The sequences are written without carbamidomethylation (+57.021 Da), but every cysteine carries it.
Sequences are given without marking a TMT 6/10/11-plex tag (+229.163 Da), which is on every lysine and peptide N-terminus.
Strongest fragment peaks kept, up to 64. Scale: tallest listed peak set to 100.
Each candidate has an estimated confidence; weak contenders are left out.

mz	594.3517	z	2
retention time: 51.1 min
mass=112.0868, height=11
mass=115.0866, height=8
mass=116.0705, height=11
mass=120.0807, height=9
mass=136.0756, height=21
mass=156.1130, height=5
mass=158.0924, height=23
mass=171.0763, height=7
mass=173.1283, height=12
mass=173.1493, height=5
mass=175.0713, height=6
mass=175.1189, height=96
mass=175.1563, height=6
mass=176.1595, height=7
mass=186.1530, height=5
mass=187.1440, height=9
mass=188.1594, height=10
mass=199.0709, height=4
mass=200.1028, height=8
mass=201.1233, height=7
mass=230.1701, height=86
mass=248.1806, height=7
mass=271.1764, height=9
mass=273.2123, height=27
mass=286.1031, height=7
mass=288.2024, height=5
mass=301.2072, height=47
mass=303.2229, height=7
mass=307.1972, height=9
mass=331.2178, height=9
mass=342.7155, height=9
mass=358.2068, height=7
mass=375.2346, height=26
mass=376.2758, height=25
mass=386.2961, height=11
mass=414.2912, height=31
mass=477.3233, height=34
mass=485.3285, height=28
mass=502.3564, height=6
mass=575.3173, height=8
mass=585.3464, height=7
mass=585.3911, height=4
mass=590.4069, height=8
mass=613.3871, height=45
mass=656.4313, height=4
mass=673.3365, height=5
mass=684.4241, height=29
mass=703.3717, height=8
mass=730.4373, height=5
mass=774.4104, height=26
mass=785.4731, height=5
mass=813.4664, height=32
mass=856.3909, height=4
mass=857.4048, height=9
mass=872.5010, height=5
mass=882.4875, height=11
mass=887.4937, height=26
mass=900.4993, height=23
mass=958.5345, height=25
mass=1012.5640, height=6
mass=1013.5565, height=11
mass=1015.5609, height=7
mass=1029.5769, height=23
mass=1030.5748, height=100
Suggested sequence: AIAQAESLR
P(correct): 99%
Competing matches: n/a
Modifications: only the fixed ones
Precursor error: +1.3 ppm
Share of listed intensity explained: 61%
Cleavages seen: 8 of 8
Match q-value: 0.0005
Species: Homo sapiens
Stretches of unproven order: none
Fragment assignments:
112.0868,imm(R-NH3)
158.0924,y1-NH3
173.1283,int(SL-CO)
175.1189,y1
200.1028,int(AQ)
201.1233,int(SL)
230.1701,intact tag
271.1764,y2-NH3
273.2123,a1
288.2024,y2
301.2072,b1
358.2068,y3-NH3
375.2346,y3
386.2961,a2
414.2912,b2
485.3285,b3
575.3173,y5
585.3464,p-H2O 2+
585.3911,a4
613.3871,b4
656.4313,a5
684.4241,b5
703.3717,y6
774.4104,y7
785.4731,a6
813.4664,b6
872.5010,a7
882.4875,b7-H2O
887.4937,y8
900.4993,b7

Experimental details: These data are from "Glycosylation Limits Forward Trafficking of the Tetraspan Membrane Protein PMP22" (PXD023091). The sample was prepared from Homo sapiens. Enzyme: trypsin. Acquired with HCD fragmentation.